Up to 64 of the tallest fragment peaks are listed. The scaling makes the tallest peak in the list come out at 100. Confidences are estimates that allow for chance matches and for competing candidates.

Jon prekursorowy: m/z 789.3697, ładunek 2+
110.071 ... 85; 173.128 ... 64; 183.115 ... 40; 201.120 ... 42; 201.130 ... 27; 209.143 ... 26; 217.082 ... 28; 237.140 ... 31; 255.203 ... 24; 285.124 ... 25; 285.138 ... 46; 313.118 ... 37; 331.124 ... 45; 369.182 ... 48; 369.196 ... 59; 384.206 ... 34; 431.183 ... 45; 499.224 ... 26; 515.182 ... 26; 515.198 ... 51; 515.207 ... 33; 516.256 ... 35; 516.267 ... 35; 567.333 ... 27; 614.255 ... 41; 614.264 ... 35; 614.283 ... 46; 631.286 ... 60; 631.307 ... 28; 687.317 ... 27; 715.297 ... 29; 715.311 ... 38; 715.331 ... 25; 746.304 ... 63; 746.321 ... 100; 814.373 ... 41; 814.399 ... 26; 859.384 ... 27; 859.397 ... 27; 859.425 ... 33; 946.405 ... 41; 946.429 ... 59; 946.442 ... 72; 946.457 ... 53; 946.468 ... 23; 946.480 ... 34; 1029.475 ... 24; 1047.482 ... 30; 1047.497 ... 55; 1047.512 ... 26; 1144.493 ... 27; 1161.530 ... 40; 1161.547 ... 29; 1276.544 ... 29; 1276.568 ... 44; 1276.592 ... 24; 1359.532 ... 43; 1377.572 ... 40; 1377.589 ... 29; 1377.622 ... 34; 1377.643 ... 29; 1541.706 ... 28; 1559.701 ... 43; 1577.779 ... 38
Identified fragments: 369.182 -> y(3) +HVN; 516.256 -> y(4) +F; 631.286 -> y(5) +D; 746.304 -> y(6) +D; 859.397 -> y(7) +L; 946.429 -> y(8) +S; 1047.482 -> y(9) +T; 1161.530 -> y(10) +N; 1276.544 -> y(11) +D; 1377.589 -> y(12) +T; 201.120 -> b(2) +VT; 499.224 -> y(4)-NH3; 614.255 -> y(5)-NH3; 1029.475 -> y(9)-H2O; 1144.493 -> y(10)-NH3; 183.115 -> b(2)-H2O; 614.283 -> b(6)-H2O; 814.399 -> b(8)-H2O; 173.128 -> a(2); 313.118 -> internal TDN-H2O; 331.124 -> internal TDN; 384.206 -> internal FHV; 431.183 -> internal SLDD; 515.182 -> internal DDFH; 110.071 -> Imm-H
Candidate: VTTDNTSLDDFHVN (confidence 99%)
Modified residues: none
Formula: C66H100N18O27
Precursor error: +15.4 ppm
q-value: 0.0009
From protein: Tumor necrosis factor ligand superfamily member 4 (TNFSF4, P23510)
Organism: Homo sapiens
Measured neutral mass: 1576.725 Da

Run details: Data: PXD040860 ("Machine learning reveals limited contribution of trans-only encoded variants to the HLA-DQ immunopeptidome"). In terms of species, the sample is from Homo sapiens. The sample: run type: fraction series; strain: IHW09063; material: HLA-homozygous B lymphoblastoid cells; medium: RPMI with 15% fetal bovine serum and sodium pyruvate; extract: HLA-DQ-bound peptides (SPVL3 antibody affinity eluate); fraction: RP-HPLC fraction 20. Prep note: protease digestion skipped. MS used: TripleTOF 5600.